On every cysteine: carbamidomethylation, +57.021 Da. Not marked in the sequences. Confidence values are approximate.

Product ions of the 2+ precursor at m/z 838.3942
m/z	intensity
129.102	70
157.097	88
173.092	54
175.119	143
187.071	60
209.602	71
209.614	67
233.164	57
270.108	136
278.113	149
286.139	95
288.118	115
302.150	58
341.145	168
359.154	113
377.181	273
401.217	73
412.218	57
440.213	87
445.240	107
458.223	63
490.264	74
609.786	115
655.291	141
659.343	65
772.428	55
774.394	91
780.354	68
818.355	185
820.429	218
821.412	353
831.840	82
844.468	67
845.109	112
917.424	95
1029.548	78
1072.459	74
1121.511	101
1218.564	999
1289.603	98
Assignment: VGETAPGFVYSEYEK [0.99]
Precursor mass error: -2.3 ppm | Matched intensity: 53%
Fragment annotation: 1218.56 [y10] | 818.36 [y6] | 655.29 [y5] | 270.11 [int. GET-18] | 288.12 [int. GET] | 609.79 [y10^2] | 359.15 [int. GETA] | 1121.51 [y9] | 1289.60 [y11] | 286.14 [b3] | 917.42 [y7] | 157.10 [b2] | 440.21 [b5-18] | 401.22 [int. PGFV] | 129.10 [a2] | 458.22 [b5] | 187.07 [int. GE] | 302.15 [int. PGF] | 173.09 [int. TA]

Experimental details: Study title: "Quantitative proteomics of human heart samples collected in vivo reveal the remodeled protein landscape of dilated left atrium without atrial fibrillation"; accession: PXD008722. Organism: Homo sapiens. Experimental condition: material: right atrium biopsy; clinical group: mitral valve regurgitation; fraction: 12. The protease used was trypsin. Mass spectrometer: Q Exactive. Fragmentation method: HCD.